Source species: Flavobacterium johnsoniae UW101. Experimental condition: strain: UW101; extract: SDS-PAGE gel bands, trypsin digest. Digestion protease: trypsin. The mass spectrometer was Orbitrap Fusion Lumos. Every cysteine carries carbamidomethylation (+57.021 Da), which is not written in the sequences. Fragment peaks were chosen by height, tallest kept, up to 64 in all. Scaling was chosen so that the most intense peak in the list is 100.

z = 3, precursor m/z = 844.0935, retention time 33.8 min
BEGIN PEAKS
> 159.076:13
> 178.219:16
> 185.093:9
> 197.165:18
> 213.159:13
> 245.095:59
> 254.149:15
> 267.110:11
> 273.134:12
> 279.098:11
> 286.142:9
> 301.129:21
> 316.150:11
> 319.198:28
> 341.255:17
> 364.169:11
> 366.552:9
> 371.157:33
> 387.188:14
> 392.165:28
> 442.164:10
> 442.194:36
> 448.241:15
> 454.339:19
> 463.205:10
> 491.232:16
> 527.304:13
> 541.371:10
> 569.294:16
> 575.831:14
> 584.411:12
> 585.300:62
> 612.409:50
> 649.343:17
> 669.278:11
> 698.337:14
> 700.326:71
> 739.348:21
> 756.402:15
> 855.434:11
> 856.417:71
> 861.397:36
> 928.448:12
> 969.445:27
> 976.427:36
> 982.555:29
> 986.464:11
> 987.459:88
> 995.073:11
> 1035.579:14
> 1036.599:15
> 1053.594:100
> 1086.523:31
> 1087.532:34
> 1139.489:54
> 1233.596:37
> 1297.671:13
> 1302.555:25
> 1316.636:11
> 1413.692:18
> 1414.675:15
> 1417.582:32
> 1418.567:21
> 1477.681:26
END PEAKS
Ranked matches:
- KVIISAPSADAPM[Oxidation]FVMGVN[Deamidated]HETAK, probability 0.95
Formula: C111H180N28O35S2 | Calculated monoisotopic mass: 2529.2607 Da | Mass error: -0.8 ppm | Share of listed intensity explained: 68% | Bond coverage: 15 of 23 | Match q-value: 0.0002 | Precursor neutral mass: 2529.259 Da
Ion assignments: 319.198 y3 +TAK, 448.241 y4 +E, 585.300 y5 +H, 700.326 y6 +N[Deamidated], 856.417 y8 +GV, 987.459 y9 +M, 1086.523 y10 +V, 1233.596 y11 +F, 1477.681 y13 +PM[Oxidation], 739.348 y13++, 341.255 b3 +KVI, 454.339 b4 +I, 541.371 b5 +S, 612.409 b6 +A, 982.555 b10, 1053.594 b11 +A, 527.304 b11++, 575.831 b12++ +P, 649.343 b13++ +M[Oxidation], 969.445 y9-H2O, 1316.636 y12-CH4SO, 1413.692 y13-CH4SO, 1035.579 b11-H2O, 584.411 a6, 159.076 int(SA), 185.093 int(PS), 213.159 int(VI), 245.095 int(PM[Oxidation]), 267.110 int(HE), 371.157 int(PSAD), 392.165 int(PM[Oxidation]F), 442.194 int(PSADA), 463.205 int(APM[Oxidation]F), 491.232 int(PM[Oxidation]FV), 1087.532 y10 isotope